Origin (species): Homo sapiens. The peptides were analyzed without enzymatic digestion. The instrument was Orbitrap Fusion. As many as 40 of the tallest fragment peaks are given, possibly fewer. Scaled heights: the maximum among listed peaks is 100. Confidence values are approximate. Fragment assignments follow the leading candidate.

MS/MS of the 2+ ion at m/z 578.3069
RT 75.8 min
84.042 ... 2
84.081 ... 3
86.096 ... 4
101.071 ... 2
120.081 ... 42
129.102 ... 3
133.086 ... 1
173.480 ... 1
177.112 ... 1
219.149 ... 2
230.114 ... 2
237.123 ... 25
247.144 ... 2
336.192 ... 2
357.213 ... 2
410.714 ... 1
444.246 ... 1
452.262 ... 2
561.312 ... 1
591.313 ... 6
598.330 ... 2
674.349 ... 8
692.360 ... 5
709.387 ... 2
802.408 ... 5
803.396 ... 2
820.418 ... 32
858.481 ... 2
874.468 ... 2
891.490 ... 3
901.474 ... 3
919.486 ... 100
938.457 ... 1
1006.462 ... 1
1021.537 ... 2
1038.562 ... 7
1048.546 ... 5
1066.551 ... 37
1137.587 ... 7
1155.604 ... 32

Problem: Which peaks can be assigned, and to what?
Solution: 237.12 (y2), 336.19 (y3), 357.21 (b3), 444.25 (b4), 591.31 (b5), 692.36 (b6), 820.42 (b7), 410.71 (b7++), 919.49 (b8), 1066.55 (b9), 674.35 (b6-H2O), 802.41 (b7-H2O), 803.40 (b7-NH3), 901.47 (b8-H2O), 1048.55 (b9-H2O), 891.49 (a8), 1038.56 (a9), 1155.60 (precursor), 219.15 (internal VF-CO), 230.11 (internal TQ), 247.14 (internal VF), 84.08 (K-NH3 immonium), 86.10 (L/I immonium), 101.07 (Q immonium), 120.08 (F immonium)

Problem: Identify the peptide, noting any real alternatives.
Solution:
* KLDSFTQVFA (99%)

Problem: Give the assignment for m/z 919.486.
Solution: m/z 919.486 = b8; the first 8 residues (KLDSFTQV), charge 1+.